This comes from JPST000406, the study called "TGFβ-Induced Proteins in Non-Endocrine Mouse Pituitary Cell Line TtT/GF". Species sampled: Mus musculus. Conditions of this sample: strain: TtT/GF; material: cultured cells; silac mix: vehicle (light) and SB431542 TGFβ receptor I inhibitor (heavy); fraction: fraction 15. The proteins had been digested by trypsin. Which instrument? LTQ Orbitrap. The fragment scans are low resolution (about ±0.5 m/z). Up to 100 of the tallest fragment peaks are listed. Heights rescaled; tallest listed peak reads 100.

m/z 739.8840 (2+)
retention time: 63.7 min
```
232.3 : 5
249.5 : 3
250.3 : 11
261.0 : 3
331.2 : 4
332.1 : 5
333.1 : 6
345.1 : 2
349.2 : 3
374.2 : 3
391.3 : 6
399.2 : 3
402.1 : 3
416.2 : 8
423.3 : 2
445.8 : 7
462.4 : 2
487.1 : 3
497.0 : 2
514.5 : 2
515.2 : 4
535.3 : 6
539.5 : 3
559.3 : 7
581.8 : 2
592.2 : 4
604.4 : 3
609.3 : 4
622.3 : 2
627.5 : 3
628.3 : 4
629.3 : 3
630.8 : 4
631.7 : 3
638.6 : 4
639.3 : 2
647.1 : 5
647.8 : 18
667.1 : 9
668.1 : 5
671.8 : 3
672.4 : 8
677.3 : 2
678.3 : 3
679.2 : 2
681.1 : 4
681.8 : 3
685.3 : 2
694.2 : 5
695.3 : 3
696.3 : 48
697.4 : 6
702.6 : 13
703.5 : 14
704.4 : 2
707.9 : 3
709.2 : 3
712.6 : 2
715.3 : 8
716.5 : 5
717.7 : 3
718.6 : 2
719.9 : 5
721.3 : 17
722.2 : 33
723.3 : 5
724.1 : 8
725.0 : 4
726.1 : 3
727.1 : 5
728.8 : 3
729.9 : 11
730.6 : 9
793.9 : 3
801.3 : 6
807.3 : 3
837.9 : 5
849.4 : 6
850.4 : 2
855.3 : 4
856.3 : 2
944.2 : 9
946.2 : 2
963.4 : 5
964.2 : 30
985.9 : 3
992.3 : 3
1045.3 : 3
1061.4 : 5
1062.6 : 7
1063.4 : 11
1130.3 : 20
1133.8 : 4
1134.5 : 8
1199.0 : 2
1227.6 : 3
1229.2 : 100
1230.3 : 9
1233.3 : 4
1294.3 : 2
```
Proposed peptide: ALC[+57.0215]AVYEHWVPK[+6.0201] (confident, 99%)
Modified residues: carbamidomethylation on C3 and a heavy SILAC label on K12 | Formula: C63[13C]6H101N17O17S | Calculated mass: 1477.7483 Da | Precursor mass error: +3.5 ppm | Backbone bonds with an ion: 9 of 11 | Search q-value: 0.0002 | Protein's organism: Mus musculus | Observed mass: 1477.753 Da
Fragment ions: 250.3 y2 | 332.1 y3-NH3 | 349.2 y3 | 416.2 b4 | 487.1 a5 | 515.2 b5 | 535.3 y4 | 647.8 y10^2 | 672.4 y5 | 678.3 b6 | 801.3 y6 | 807.3 b7 | 944.2 b8 | 964.2 y7 | 1063.4 y8 | 1130.3 b9 | 1134.5 y9 | 1229.2 b10 | 1230.3 b10 isotope